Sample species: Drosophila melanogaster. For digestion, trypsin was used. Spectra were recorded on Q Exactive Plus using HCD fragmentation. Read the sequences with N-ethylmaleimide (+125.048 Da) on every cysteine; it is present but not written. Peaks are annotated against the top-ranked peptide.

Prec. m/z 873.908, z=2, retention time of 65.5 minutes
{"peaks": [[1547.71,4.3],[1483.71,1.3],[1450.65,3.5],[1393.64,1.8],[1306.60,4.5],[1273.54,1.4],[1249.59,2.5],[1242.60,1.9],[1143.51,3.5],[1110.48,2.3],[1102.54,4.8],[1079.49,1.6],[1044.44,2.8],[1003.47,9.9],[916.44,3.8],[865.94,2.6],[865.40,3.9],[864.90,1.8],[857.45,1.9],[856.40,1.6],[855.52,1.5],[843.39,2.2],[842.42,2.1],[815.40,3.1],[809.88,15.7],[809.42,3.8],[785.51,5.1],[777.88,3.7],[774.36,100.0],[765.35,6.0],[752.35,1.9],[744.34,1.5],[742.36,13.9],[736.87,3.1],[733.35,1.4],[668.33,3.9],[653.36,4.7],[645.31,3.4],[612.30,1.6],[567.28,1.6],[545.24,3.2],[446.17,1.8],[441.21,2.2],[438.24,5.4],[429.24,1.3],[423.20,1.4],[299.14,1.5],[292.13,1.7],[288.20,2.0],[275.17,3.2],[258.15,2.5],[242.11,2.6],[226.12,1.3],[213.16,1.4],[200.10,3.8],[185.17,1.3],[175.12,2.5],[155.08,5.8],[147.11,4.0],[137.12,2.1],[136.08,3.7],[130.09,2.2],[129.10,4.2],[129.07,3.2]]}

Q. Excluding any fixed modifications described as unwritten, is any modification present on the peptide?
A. Yes, record oxidation on M8.

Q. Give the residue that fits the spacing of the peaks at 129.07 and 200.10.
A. A difference of 71.03 is observed; it matches alanine (A), residue mass 71.04.

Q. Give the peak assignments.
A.
147.11 → y_1 +K
275.17 → y_2 +Q
438.24 → y_3 +Y
567.28 → y_4 +E
668.33 → y_5 +T
815.40 → y_6 +F
916.44 → y_7 +T
1003.47 → y_8 +S
1102.54 → y_9 +V
1249.59 → y_10 +M[+15.9949]
1306.60 → y_11 +G
1393.64 → y_12 +S
1450.65 → y_13 +G
1547.71 → y_14 +P
774.36 → y_14 2+
809.88 → y_15 2+ +A
129.07 → b_2 +GA
200.10 → b_3 +A
441.21 → b_6 +PGS
744.34 → b_9 +GM[+15.9949]V
1079.49 → b_12 +STF
129.10 → y_1-H2O
130.09 → y_1-NH3
258.15 → y_2-NH3
1242.60 → y_11-CH4SO
1483.71 → y_14-CH4SO
742.36 → y_14-CH4SO 2+
765.35 → y_14-H2O 2+
777.88 → y_15-CH4SO 2+
423.20 → b_6-H2O
864.90 → prec-H2O 2+
865.40 → prec-NH3 2+
155.08 → internal PG
226.12 → internal APG
242.11 → internal PGS
292.13 → internal YQ
299.14 → internal PGSG
446.17 → internal PGSGM[+15.9949]
545.24 → internal PGSGM[+15.9949]V
136.08 → Y immonium

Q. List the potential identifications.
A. GAAPGSGM[+15.9949]VSTFTEYQK
Certainty: 99%